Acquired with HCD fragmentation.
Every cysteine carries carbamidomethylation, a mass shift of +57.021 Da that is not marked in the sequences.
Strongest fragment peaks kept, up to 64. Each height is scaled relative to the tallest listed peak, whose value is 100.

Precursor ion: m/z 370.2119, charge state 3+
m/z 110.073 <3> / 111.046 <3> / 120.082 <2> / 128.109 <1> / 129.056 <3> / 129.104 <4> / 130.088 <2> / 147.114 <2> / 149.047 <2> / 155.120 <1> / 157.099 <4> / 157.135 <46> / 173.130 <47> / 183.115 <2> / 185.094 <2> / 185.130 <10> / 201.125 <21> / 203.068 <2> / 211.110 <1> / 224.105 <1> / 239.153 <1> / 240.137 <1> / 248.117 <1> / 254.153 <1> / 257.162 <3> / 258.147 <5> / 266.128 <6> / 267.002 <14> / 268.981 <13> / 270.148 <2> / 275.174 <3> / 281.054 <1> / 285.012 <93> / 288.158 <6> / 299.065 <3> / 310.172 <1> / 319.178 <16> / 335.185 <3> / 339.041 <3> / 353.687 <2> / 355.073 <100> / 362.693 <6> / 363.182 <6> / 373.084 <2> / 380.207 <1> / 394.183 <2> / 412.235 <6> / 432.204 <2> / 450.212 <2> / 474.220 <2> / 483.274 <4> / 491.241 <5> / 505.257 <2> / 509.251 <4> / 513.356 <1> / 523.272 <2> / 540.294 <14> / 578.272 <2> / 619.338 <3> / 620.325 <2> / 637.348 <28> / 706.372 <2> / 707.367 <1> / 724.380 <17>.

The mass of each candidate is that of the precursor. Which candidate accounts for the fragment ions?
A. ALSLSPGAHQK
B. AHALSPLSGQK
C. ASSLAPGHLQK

The answer is A, ALSLSPGAHQK. Matching b and y ions: 10 for A, 2 for B and 2 for C.

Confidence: 0.99
Labelled peaks:
| m/z | ion |
|---|---|
| 110.07 | imm. H |
| 129.10 | y1-H2O |
| 130.09 | y1-NH3 |
| 147.11 | y1 |
| 157.14 | a2 |
| 185.13 | b2 |
| 254.15 | b3-H2O |
| 257.16 | y2-H2O |
| 258.15 | y2-NH3 |
| 266.13 | internal-GAH |
| 270.15 | internal-SLS-H2O |
| 275.17 | y2 |
| 288.16 | internal-SLS |
| 319.18 | y6++ |
| 353.69 | y7-H2O++ |
| 362.69 | y7++ |
| 363.18 | internal-PGAH |
| 412.24 | y3 |
| 483.27 | y4 |
| 491.24 | internal-PGAHQ |
| 523.27 | y5-NH3 |
| 540.29 | y5 |
| 620.33 | y6-NH3 |
| 637.35 | y6 |
| 706.37 | y7-H2O |
| 724.38 | y7 |